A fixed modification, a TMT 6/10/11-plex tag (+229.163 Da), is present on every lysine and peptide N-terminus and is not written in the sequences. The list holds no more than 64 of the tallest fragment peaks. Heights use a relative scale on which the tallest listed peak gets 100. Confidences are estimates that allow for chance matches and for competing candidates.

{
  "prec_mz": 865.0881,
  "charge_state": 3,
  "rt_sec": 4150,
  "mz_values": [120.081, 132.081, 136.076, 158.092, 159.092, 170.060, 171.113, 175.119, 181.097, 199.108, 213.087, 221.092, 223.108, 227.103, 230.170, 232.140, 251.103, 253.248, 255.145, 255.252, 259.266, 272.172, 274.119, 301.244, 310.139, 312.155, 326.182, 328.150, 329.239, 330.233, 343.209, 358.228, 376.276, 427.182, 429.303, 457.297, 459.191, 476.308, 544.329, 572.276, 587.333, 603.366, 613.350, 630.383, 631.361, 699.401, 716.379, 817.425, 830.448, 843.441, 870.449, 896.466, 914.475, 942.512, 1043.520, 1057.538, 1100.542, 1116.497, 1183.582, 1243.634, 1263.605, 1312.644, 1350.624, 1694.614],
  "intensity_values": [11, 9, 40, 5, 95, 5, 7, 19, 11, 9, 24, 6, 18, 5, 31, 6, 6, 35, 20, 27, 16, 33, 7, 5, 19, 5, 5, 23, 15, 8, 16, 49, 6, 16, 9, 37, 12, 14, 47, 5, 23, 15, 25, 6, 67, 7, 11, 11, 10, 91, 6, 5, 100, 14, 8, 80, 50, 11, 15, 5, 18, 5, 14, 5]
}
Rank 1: QVSSPDVDWSYGEPTEMLAPR (prob. 0.99)
Mods: only the fixed ones; Precursor mass error: +2.1 ppm; Explained intensity: 83%; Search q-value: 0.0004; From protein: Sucrose-phosphate synthase (KIW84_041248, A0A9D4X7K4); Position in protein: 226-246; Species: Pisum sativum; Neutral mass: 2592.242 Da; Order taken from the database: P5-D6, W9-S10, M17-L18
Annotation: 175.12 y1, 272.17 y2, 343.21 y3, 587.33 y5, 716.38 y6, 817.43 y7, 914.48 y8, 1043.52 y9, 1100.54 y10, 1263.61 y11, 358.23 b1, 457.30 b2, 544.33 b3, 631.36 b4, 843.44 b6, 942.51 b7, 1057.54 b8, 158.09 y1-NH3, 255.15 y2-NH3, 326.18 y3-NH3, 896.47 y8-H2O, 613.35 b4-H2O, 1312.64 b10-H2O, 330.23 a1, 429.30 a2, 603.37 a4, 171.11 int PT-CO, 181.10 int PT-H2O, 199.11 int PT, 213.09 int PD, 221.09 int YG, 223.11 int SY-CO, 227.10 int EP, 251.10 int SY, 274.12 int WS, 310.14 int EPT-H2O, 312.16 int PDV, 328.15 int EPT, 427.18 int PDVD, 459.19 int PTEM, 572.28 int PTEML, 136.08 Y immonium, 159.09 W immonium, 230.17 cleaved tag

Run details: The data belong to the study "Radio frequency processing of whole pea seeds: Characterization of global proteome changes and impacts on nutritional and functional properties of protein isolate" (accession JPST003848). The specimen is from Lathyrus oleraceus subsp. oleraceus. Sample conditions: material: seed protein isolate. Digestion of the proteins employed trypsin. Instrument of acquisition: Q Exactive.